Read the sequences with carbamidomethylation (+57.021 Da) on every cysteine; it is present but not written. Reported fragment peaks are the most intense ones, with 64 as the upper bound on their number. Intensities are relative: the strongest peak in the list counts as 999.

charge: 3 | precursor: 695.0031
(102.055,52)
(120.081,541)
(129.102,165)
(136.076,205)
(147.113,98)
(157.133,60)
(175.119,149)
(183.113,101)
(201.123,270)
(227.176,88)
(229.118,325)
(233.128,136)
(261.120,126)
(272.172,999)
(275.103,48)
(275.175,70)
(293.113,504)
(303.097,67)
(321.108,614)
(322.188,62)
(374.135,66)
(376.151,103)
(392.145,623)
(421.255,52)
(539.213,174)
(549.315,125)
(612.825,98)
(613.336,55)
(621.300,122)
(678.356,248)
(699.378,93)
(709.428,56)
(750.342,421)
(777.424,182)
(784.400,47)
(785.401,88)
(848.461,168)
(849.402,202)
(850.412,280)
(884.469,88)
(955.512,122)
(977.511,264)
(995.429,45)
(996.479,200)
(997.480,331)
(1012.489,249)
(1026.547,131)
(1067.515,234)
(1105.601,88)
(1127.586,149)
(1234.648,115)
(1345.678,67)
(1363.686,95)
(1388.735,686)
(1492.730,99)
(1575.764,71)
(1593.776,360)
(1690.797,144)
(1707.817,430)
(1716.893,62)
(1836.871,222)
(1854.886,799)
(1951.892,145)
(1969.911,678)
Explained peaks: 175.119 [y1], 322.188 [y2], 421.255 [y3], 549.315 [y4], 678.356 [y5], 777.424 [y6], 848.461 [y7], 977.511 [y8], 1105.601 [y9], 1234.648 [y10], 1363.686 [y11], 1492.730 [y12], 1593.776 [y13], 1707.817 [y14], 1854.886 [y15], 1969.911 [y16], 229.118 [b2], 1345.678 [y11-18], 1575.764 [y13-18], 1690.797 [y14-17], 1836.871 [y15-18], 1951.892 [y16-18], 201.123 [a2], 102.055 [imm(E)], 120.081 [imm(F)]
Best hit: LDFNTEEEKEAVEQVFR (prob. 99%)
Modified residues: none
Calculated monoisotopic mass: 2081.9906 Da
Error: -1.5 ppm
Order not shown by the fragments: none

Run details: The biological material was derived from Nicotiana benthamiana. Conditions of this sample: material: leaf nuclear fractions and isolated Cajal bodies; extract: fluorescence-activated sorted nuclei and particles, crosslink reversed; method: label-free, Orbitrap Exploris 480, top20 HCD; pooled peak list. Enzymatic digestion was performed using trypsin. These are deconvoluted peaks, so an ion of higher charge, the precursor included, can appear at its 1+ m/z.